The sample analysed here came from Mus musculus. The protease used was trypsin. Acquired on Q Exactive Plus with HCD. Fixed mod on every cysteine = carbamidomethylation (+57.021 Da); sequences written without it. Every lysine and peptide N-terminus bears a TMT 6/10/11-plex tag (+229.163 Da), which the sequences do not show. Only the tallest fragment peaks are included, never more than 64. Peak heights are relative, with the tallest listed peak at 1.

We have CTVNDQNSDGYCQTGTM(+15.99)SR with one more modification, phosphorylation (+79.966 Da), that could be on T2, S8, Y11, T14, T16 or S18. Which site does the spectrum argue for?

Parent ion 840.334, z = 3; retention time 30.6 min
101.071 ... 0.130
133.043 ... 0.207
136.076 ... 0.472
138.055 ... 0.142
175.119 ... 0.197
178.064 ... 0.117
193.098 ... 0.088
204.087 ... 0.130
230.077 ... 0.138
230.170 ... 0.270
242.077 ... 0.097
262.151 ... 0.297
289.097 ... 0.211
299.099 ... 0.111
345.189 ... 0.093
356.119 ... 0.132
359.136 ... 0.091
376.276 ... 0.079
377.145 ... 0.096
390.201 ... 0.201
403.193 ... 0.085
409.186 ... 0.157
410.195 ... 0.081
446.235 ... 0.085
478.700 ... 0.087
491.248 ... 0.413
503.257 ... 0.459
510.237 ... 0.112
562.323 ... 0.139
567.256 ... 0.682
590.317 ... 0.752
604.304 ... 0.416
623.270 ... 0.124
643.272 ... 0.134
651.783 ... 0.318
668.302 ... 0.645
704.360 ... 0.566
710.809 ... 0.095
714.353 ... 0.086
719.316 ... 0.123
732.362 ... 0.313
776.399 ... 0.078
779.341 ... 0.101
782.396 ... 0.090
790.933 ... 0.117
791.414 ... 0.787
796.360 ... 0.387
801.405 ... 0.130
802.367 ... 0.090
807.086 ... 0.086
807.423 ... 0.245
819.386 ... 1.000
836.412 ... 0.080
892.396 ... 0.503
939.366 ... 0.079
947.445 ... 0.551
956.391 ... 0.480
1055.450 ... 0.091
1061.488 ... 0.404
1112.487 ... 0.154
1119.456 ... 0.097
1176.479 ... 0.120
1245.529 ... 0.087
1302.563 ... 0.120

The modification sits at S8, so the peptide is CTVNDQNS(+79.97)DGYCQTGTM(+15.99)SR. It is S8, and not Y11, that fits y9 at 1119.456 and y10 at 1176.479. Localization to S8 is in line with b3 at 590.317, b4 at 704.360 and b5 at 819.386; localization to T2 is not. The observation of y6 at 668.302, y7 at 796.360 and y8 at 956.391 is consistent with S8 and inconsistent with T14.

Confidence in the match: 99%
Matched peaks:
175.119: y1 +R
262.151: y2 +S
409.186: y3 +M(+15.99)
510.237: y4 +T
567.256: y5 +G
668.302: y6 +T
796.360: y7 +Q
956.391: y8 +C
478.700: y8^2
1119.456: y9 +Y
1176.479: y10 +G
390.201: b1 +C
491.248: b2 +T
590.317: b3 +V
704.360: b4 +N
819.386: b5 +D
947.445: b6 +Q
1061.488: b7 +N
345.189: y3-CH4SO
446.235: y4-CH4SO
503.257: y5-CH4SO
604.304: y6-CH4SO
732.362: y7-CH4SO
779.341: y7-NH3
892.396: y8-CH4SO
939.366: y8-NH3
802.367: b5-NH3
1245.529: b9-H3PO4
1302.563: b10-H3PO4
562.323: a3
230.077: internal ND
289.097: internal CQ
101.071: imm(Q)
133.043: imm(C(cam))
136.076: imm(Y)
230.170: tag ion